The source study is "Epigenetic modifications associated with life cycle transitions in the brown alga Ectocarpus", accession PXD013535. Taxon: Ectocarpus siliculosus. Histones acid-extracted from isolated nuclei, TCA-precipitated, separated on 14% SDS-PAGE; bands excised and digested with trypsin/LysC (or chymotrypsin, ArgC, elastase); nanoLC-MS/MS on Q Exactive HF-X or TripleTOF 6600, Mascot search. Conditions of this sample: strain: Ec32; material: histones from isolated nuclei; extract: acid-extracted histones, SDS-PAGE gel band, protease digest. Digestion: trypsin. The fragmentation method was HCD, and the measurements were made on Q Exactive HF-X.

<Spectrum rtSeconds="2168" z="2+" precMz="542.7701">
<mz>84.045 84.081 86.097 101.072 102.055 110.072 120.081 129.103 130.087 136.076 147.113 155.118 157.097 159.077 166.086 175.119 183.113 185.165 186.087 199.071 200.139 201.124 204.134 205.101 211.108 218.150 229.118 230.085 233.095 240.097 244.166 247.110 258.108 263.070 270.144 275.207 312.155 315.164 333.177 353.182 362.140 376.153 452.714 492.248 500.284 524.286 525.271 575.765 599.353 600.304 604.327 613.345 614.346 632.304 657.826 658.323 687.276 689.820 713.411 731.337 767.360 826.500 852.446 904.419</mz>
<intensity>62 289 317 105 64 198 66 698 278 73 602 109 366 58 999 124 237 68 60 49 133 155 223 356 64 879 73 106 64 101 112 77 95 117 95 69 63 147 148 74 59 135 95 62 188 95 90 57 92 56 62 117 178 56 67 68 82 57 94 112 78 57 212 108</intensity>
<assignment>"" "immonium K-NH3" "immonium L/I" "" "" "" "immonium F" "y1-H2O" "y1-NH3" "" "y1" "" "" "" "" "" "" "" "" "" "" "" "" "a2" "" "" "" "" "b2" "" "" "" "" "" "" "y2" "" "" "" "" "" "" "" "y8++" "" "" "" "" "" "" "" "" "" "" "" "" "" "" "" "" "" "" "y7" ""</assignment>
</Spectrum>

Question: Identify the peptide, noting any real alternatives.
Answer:
  TMDDSFLKK (prob. 0.98)

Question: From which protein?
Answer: ZNF598/HEL2 PAH domain-containing protein (Esi_0638_0005, D7G5E7), residues 786 to 794.